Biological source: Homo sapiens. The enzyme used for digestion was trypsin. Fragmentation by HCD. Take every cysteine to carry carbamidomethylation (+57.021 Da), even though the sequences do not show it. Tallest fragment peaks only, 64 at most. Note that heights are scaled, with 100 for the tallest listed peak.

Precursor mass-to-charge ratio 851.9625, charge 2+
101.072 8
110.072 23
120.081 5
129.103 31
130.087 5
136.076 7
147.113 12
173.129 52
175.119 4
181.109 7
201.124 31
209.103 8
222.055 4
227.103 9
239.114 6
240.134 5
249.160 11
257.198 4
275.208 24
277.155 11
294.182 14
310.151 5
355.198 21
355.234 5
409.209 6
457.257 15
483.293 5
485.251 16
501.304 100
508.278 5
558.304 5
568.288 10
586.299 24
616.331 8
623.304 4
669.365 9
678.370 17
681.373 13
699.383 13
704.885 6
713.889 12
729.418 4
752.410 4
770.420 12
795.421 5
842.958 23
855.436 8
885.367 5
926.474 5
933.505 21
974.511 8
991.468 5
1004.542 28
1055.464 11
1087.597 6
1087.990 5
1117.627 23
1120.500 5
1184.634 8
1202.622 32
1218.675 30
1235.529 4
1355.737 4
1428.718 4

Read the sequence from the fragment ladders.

The precursor's neutral mass is 1701.910 Da, given m/z 851.9625 and charge 2+.

Reading the y ions from the C-terminus, with water plus a proton (19.018) as the start:
y1 147.113: +128.095 = K
y2 275.208: +128.095 = K
y4 501.304: +226.096 = a mass that would fit E + P
y5 616.331: +115.027 = D
y6 729.418: +113.087 = L/I
y8 933.505: +204.087 = a mass that would fit F + G
y9 1004.542: +71.037 = A
y10 1117.627: +113.085 = L/I
y11 1218.675: +101.048 = T
y12 1355.737: +137.062 = H
The last y ion falls 347.18 short of MH+, which corresponds to an unassigned stretch

Starting from a proton (1.007), the b series reads from the N-terminus:
b2 277.155: +276.148 = a mass that would fit L/I + Y
b4 485.251: +208.096 = a mass that would fit A + H
b5 586.299: +101.048 = T
b6 699.383: +113.084 = L/I
b7 770.420: +71.037 = A
b9 974.511: +204.091 = a mass that would fit F + G
b10 1087.597: +113.086 = L/I
b11 1202.622: +115.025 = D
b13 1428.718: +226.096 = a mass that would fit E + P
Gap between the last b ion and the whole peptide (MH+, less water): 256.19 = perhaps K + K

From b 277.155, y 1355.737 and the neutral mass: 71.03 = A

That gives [gap 276.148]AHTLA[gap 204.091]LD[gap 226.096]KK; these steps do not settle the rest. L is written for L/I.

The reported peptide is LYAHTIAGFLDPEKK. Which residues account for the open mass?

LY accounts for the 276.148 gap (calc. 276.147).
GF accounts for the 204.091 gap (calc. 204.090).
PE accounts for the 226.096 gap (calc. 226.095).
Peptide mass: 1701.909 Da (calculated).

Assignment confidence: firm, 99%
Peak assignments: 147.113 [y1], 275.208 [y2], 501.304 [y4], 616.331 [y5], 729.418 [y6], 933.505 [y8], 1004.542 [y9], 1117.627 [y10], 1218.675 [y11], 1355.737 [y12], 678.370 [y12²⁺], 713.889 [y13²⁺], 795.421 [y14²⁺], 277.155 [b2], 485.251 [b4], 586.299 [b5], 699.383 [b6], 770.420 [b7], 974.511 [b9], 1087.597 [b10], 1202.622 [b11], 1428.718 [b13], 129.103 [y1-H2O], 130.087 [y1-NH3], 257.198 [y2-H2O], 483.293 [y4-H2O], 669.365 [y12-H2O²⁺], 704.885 [y13-H2O²⁺], 568.288 [b5-H2O], 681.373 [b6-H2O], 752.410 [b7-H2O], 249.160 [a2], 457.257 [a4], 558.304 [a5], 842.958 [precursor-H2O²⁺], 181.109 [int. AH-CO], 209.103 [int. AH], 227.103 [int. PE], 239.114 [int. HT], 310.151 [int. AHT], 355.198 [int. PEK], 110.072 [imm H], 120.081 [imm F], 136.076 [imm Y]